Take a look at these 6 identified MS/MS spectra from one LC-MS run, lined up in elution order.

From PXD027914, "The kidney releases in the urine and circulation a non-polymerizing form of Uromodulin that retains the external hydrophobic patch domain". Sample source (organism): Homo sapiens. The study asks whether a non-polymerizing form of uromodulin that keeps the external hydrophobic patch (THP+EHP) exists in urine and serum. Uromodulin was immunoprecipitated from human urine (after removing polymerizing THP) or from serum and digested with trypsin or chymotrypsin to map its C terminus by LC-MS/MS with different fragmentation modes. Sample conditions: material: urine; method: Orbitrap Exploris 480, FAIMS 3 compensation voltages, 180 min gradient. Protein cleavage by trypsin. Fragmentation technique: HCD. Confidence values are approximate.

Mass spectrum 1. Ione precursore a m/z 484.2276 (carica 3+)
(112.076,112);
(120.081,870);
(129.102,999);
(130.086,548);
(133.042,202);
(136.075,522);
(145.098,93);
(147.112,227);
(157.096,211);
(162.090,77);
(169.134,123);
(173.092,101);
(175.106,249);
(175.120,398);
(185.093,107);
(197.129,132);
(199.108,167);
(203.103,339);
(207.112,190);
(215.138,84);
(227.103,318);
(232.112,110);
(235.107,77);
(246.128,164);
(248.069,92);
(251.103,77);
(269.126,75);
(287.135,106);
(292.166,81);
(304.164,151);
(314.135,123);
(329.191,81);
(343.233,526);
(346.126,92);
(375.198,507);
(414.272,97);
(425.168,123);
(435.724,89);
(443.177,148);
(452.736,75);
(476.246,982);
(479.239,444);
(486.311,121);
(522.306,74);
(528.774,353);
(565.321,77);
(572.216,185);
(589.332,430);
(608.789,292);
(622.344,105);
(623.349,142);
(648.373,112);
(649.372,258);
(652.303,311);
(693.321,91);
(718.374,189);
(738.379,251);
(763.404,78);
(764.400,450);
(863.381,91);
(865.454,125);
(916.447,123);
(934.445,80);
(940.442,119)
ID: FSC[+57.0215]VSAC[+57.0215]GPRPGR - 0.99
Bonds covered: 7 of 12
Precursor neutral mass: 1449.661 Da
Marked peaks: {"imm(F)": 120.081, "imm(C(cam))": 133.042, "y1": 175.120, "a2": 207.112, "b2": 235.107, "y3": 329.191, "y8 2+": 435.724, "y9 2+": 479.239, "y10 2+": 528.774, "y5-NH3": 565.321, "y11 2+": 608.789, "y6-NH3": 622.344, "y12 2+": 652.303, "y9-NH3": 940.442}

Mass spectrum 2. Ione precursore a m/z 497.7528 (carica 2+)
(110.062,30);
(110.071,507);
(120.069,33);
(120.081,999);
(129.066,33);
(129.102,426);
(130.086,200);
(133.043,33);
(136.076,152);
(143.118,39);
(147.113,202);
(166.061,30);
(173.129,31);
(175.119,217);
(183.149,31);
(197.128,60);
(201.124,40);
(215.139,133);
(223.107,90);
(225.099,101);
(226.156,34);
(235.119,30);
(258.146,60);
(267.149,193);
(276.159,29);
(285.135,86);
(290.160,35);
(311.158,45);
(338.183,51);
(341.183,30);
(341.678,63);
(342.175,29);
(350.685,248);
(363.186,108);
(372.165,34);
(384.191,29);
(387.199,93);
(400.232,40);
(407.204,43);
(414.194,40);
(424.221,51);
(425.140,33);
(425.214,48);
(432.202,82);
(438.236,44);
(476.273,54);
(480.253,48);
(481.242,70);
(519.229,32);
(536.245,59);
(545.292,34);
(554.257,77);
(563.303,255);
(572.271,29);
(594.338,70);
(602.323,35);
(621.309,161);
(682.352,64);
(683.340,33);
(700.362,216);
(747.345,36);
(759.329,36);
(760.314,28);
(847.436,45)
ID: FFHSLSEK - 0.99
Bonds covered: 7 of 7
Protein match: Thioredoxin (TXN, P10599)
Position in protein: 41-48
Precursor neutral mass: 993.491 Da
Marked peaks: {"imm(H)": 110.071, "imm(F)": 120.081, "y1-H2O": 129.102, "y1-NH3": 130.086, "y1": 147.113, "int(SL-CO)": 173.129, "int(SL)": 201.124, "int(HS)": 225.099, "y2-H2O": 258.146, "a2": 267.149, "y2": 276.159, "int(FH)": 285.135, "int(HSL)": 338.183, "y6-H2O 2+": 341.678, "y6-NH3 2+": 342.175, "y6 2+": 350.685, "y3": 363.186, "int(FHS)": 372.165, "b3-H2O": 414.194, "y7 2+": 424.221, "int(HSLS)": 425.214, "b3": 432.202, "y4": 476.273, "b4": 519.229, "y5-H2O": 545.292, "y5": 563.303, "y6-H2O": 682.352, "y6-NH3": 683.340, "y6": 700.362, "y7": 847.436}

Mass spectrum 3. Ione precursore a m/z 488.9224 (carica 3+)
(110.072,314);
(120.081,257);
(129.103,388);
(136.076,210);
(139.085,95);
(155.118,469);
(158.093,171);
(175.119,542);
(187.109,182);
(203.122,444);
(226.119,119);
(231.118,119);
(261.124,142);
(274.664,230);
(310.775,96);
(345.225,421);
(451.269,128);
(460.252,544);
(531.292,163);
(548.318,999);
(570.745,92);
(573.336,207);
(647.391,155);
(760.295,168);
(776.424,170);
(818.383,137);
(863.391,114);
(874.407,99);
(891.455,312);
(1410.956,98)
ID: VMTNKDEVPYLR - 0.99
Bonds covered: 7 of 11
Protein match: Cytosol aminopeptidase (LAP3, P28838)
Position in protein: 485-496
Precursor neutral mass: 1463.745 Da
Marked peaks: {"imm(Y)": 136.076, "y1-NH3": 158.093, "y1": 175.119, "a2": 203.122, "b2": 231.118, "int(PY)": 261.124, "y4 2+": 274.664, "y3": 451.269, "y4-NH3": 531.292, "y4": 548.318, "y5": 647.391, "y6": 776.424, "b7": 818.383, "y7": 891.455}

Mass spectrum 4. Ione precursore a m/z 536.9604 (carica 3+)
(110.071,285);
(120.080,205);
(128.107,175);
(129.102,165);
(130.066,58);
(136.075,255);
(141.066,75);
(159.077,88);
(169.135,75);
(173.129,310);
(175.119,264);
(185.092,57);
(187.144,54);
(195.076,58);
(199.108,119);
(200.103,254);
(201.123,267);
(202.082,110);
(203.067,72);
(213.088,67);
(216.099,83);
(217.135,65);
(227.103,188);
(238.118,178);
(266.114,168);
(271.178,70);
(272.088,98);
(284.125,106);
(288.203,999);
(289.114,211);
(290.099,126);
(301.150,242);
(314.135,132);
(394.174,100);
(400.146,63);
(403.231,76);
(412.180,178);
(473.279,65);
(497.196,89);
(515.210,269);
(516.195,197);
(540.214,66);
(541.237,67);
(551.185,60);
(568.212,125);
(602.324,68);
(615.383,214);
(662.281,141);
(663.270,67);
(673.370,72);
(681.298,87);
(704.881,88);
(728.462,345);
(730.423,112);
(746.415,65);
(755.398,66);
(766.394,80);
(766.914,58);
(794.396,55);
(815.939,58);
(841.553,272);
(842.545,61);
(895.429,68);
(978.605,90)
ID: VTGGSDNHLILVDLR - 0.99
Bonds covered: 9 of 14
Protein match: Serine hydroxymethyltransferase, cytosolic (SHMT1, P34896)
Position in protein: 350-364
Precursor neutral mass: 1607.859 Da
Marked peaks: {"imm(H)": 110.071, "a2": 173.129, "y1": 175.119, "b2": 201.123, "int(GGS)": 202.082, "int(TGG)": 216.099, "y2-NH3": 271.178, "y2": 288.203, "y3": 403.231, "y5": 615.383, "y13 2+": 704.881, "y6": 728.462, "y14 2+": 755.398, "y7": 841.553, "y8": 978.605}

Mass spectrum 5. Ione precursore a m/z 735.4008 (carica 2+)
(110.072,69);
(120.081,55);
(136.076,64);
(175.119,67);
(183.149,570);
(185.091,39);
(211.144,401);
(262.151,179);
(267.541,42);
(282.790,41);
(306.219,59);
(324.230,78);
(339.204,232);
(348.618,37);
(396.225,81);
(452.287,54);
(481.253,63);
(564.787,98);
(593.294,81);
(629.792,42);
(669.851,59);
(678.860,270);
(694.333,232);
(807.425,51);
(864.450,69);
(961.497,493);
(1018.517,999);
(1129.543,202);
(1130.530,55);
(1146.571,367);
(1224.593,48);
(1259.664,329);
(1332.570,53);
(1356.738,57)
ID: IPLQGPGLTTTESR - 0.99
Bonds covered: 11 of 13
Protein match: Lysosomal alpha-glucosidase (GAA, P10253)
Position in protein: 824-837
Precursor neutral mass: 1468.787 Da
Marked peaks: {"y1": 175.119, "a2": 183.149, "b2": 211.144, "y2": 262.151, "b3-H2O": 306.219, "b3": 324.230, "int(PLQ)": 339.204, "int(PLQG)": 396.225, "b4": 452.287, "y9 2+": 481.253, "y11-H2O 2+": 564.787, "y5": 593.294, "y13-H2O 2+": 669.851, "y13 2+": 678.860, "y6": 694.333, "y7": 807.425, "y8": 864.450, "y9": 961.497, "y10": 1018.517, "y11-NH3": 1129.543, "y11": 1146.571, "y12": 1259.664}

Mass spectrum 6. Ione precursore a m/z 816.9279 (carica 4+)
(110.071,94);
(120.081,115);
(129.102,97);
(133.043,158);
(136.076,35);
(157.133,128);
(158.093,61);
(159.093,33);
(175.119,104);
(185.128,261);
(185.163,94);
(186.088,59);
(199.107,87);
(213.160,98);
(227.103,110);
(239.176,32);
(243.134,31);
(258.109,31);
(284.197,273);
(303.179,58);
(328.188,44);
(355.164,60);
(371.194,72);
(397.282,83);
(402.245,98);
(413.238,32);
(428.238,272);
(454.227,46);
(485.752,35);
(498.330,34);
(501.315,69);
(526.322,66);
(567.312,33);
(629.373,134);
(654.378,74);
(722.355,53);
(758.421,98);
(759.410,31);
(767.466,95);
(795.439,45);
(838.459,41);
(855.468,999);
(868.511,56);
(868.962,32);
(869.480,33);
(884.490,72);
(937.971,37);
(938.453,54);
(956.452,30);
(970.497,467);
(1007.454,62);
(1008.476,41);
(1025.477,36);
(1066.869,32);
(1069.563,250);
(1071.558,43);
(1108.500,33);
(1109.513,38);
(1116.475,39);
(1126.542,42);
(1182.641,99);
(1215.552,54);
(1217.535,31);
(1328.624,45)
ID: ALVLEQLTPALHSTN[+0.9840]FSC[+57.0215]VLVDPEQVVQR - 0.90
Bonds covered: 19 of 28
Protein match: Interleukin-18-binding protein (IL18BP, O95998)
Position in protein: 133-161
Precursor neutral mass: 3263.682 Da
Marked peaks: {"imm(H)": 110.071, "imm(F)": 120.081, "imm(C(cam))": 133.043, "a2": 157.133, "y1-NH3": 158.093, "y1": 175.119, "b2": 185.128, "int(LV-CO)": 185.163, "int(TP)": 199.107, "int(LV)": 213.160, "int(PE)": 227.103, "int(LE)": 243.134, "int(EQ)": 258.109, "b3": 284.197, "y2": 303.179, "int(LVD)": 328.188, "int(PEQ)": 355.164, "y6-NH3 2+": 371.194, "b4": 397.282, "y3": 402.245, "y7 2+": 428.238, "int(PEQV)": 454.227, "y8 2+": 485.752, "a5": 498.330, "y4": 501.315, "b5": 526.322, "y5": 629.373, "b6": 654.378, "y6": 758.421, "b7": 767.466, "b15 2+": 795.439, "y7": 855.468, "b8": 868.511, "b16 2+": 868.962, "y8": 970.497, "y9": 1069.563, "y10": 1182.641}